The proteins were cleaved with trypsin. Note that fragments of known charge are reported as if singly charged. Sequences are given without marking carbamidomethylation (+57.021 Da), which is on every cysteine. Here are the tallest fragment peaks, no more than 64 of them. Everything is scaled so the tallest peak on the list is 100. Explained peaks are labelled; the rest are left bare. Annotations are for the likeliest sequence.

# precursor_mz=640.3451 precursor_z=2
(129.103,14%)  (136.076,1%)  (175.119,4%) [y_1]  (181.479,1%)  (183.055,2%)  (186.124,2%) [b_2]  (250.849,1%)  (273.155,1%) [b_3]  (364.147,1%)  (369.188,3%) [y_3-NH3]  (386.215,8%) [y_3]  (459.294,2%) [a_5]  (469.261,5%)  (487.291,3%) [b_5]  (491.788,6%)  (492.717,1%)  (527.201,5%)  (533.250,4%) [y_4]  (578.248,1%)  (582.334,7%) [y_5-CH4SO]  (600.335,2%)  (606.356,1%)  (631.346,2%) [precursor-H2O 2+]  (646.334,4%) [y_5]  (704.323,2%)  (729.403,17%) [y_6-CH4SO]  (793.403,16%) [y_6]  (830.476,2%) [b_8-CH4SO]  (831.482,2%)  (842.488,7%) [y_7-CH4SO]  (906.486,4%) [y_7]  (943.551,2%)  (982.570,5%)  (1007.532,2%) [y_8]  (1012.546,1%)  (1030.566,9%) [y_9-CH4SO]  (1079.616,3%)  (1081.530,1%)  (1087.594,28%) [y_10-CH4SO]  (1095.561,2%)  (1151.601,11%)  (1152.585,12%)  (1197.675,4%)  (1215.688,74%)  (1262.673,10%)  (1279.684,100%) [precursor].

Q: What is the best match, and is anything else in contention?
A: KGSTLFLM[+15.9949]PNR - 99%

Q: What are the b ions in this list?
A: b2, b3 and b5.

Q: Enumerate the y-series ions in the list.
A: y1, y3, y4, y5, y6, y7 and y8.